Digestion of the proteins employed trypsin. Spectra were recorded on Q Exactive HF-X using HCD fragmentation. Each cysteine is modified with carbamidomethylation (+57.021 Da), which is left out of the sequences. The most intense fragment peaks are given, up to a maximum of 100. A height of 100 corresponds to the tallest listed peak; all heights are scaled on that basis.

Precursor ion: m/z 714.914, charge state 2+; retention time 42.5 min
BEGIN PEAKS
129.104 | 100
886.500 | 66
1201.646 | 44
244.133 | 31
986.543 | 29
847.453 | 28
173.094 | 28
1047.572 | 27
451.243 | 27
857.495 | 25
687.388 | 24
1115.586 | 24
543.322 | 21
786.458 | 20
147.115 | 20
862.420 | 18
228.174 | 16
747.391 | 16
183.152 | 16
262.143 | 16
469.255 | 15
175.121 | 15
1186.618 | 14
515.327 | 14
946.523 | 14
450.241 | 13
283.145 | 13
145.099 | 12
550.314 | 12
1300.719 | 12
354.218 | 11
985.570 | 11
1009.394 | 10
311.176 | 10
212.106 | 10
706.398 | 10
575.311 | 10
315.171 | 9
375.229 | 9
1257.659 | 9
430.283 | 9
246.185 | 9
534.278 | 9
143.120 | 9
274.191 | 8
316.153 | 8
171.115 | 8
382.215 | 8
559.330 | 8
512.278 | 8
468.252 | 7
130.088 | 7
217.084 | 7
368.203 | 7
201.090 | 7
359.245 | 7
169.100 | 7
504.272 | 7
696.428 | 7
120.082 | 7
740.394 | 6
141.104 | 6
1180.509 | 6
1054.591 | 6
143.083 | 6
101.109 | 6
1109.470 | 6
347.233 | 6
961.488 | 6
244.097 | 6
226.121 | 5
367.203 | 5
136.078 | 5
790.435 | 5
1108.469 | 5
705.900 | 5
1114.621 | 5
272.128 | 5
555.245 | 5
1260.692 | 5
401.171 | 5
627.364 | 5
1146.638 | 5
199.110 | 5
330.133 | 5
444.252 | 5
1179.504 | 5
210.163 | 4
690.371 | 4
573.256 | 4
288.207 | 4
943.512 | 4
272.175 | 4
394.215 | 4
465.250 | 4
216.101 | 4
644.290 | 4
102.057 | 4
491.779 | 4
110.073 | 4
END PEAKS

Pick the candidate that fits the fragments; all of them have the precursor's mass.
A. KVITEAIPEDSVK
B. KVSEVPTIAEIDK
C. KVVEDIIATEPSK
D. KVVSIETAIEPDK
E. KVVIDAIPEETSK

KVSEVPTIAEIDK, listed as B.

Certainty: 0.99
Peaks accounted for:
101.109,a1
102.057,immonium E
129.104,y1-H2O
130.088,y1-NH3
147.115,y1
210.163,b2-H2O
228.174,b2
244.133,y2-H2O
262.143,y2
316.153,internal-VSE
375.229,y3
444.252,b4
504.272,y4
512.278,internal-PTIAE
515.327,a5
543.322,b5
575.311,y5
705.900,prec-H2O++
706.398,prec-NH3++
886.500,y8
985.570,y9
1054.591,b10
1114.621,y10
1201.646,y11
1300.719,y12
Likely also present: TAAAEEAVQEAAIR [z=2] - b2 173.094, y1 175.121, y2 288.207, b4 315.171, y3 359.245, y4 430.283, y5 559.330, b6 573.256, y6 687.388, y7 786.458, y8 857.495, y9 986.543, y10 1115.586, y11 1186.618, y12 1257.659